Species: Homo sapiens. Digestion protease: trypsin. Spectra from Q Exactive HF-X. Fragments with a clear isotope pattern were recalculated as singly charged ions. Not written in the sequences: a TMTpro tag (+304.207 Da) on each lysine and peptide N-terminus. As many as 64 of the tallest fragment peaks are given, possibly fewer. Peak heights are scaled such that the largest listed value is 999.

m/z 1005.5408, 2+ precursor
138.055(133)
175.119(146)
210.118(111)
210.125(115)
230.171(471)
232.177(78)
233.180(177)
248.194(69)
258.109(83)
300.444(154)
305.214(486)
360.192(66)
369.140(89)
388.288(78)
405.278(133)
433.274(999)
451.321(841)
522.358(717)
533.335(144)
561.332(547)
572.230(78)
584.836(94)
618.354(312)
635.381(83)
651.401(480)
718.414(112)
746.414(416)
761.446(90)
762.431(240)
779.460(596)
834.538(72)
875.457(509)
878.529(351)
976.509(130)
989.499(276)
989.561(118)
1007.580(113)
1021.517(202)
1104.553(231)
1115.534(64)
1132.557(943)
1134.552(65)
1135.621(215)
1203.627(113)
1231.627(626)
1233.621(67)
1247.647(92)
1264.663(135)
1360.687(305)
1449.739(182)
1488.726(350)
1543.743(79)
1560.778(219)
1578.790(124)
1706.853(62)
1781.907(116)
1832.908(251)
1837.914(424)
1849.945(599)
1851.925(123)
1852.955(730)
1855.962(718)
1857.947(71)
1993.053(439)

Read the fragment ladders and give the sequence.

A precursor at m/z 1005.5408 with charge 2+ means a neutral mass of 2009.067 Da.

The y-ion series, read from the C-terminus, with a start of 19.018 (water plus a proton):
y1 451.321: +432.303 = K(+304.21)
y2 522.358: +71.037 = A
y3 651.401: +129.043 = E
y4 779.460: +128.059 = Q
y5 878.529: +99.069 = V
y7 1135.621: +257.092 = possibly E + Q
y8 1264.663: +129.042 = E
MH+ - last y ion: 745.41 = an unassigned stretch

We read the b series from the N-terminus, starting from a proton (1.007):
b1 433.274: +432.267 = Q with the terminal +304.21
b2 561.332: +128.058 = Q
b3 618.354: +57.022 = G
b4 746.414: +128.060 = Q
b5 875.457: +129.043 = E
b7 1132.557: +257.100 = possibly A + W, or E + Q
b8 1231.627: +99.070 = V
b10 1488.726: +257.099 = possibly A + W, or E + Q
Spacing between the final b ion and MH+ minus water: 503.34 = possibly A + K(+304.21)

Sequence with mass gaps: QQGQE[gap 257.100]VQEAK.

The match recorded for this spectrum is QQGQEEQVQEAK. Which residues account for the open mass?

257.100: EQ, 257.101 by calculation
The whole peptide comes to 2009.067 Da, against 2009.067 measured.

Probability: 99%
Peak assignments: 451.321: y1; 522.358: y2; 651.401: y3; 779.460: y4; 878.529: y5; 1135.621: y7; 1264.663: y8; 433.274: b1; 561.332: b2; 618.354: b3; 746.414: b4; 875.457: b5; 1132.557: b7; 1231.627: b8; 1488.726: b10; 761.446: y4-H2O; 762.431: y4-NH3; 989.561: y6-NH3; 1247.647: y8-NH3; 1560.778: y11-NH3; 1115.534: b7-NH3; 405.278: a1; 533.335: a2; 718.414: a4; 1203.627: a8; 258.109: int QE; 305.214: tag ion